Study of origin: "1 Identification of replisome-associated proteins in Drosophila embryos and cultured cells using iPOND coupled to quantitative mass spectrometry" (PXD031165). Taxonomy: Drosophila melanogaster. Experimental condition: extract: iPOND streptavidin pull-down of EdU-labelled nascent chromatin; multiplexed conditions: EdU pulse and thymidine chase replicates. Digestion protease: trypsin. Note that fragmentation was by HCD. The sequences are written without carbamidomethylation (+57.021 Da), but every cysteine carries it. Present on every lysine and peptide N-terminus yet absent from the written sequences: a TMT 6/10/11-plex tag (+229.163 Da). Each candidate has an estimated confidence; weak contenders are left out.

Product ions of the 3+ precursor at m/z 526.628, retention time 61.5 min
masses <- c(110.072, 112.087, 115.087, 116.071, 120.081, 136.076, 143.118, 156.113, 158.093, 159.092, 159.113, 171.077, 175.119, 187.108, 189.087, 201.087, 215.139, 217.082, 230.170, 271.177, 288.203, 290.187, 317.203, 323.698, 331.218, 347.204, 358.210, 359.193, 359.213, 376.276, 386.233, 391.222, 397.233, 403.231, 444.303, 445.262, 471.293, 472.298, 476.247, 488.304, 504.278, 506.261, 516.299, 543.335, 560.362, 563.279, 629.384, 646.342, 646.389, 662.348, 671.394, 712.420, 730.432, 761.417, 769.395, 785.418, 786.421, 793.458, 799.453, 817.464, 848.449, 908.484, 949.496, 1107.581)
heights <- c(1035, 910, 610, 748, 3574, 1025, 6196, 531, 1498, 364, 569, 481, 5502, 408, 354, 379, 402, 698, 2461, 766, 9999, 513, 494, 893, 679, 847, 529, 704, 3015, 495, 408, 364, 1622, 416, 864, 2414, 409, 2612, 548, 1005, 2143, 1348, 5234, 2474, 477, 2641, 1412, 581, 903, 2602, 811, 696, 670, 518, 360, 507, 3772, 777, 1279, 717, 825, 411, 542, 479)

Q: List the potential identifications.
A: SQALTSVVSETAR [0.99]

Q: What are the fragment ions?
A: Imm-R-NH3 112.087, y1-NH3 158.093, y1 175.119, cleaved tag 230.170, b1 317.203, y3 347.204, b2 445.262, y4 476.247, a3 488.304, b3 516.299, y5 563.279, b4 629.384, y6 662.348, b5-H2O 712.420, b5 730.432, y7 761.417, b6-H2O 799.453, b6 817.464, y8 848.449, y9 949.496

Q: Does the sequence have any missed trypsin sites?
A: Zero.

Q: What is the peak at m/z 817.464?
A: The peak at m/z 817.464 is the ion b6, which here means the first 6 residues (SQALTS), charge 1+.

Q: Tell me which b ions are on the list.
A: b1, b2, b3, b4, b5 and b6.

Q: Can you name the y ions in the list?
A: y1, y3, y4, y5, y6, y7, y8 and y9.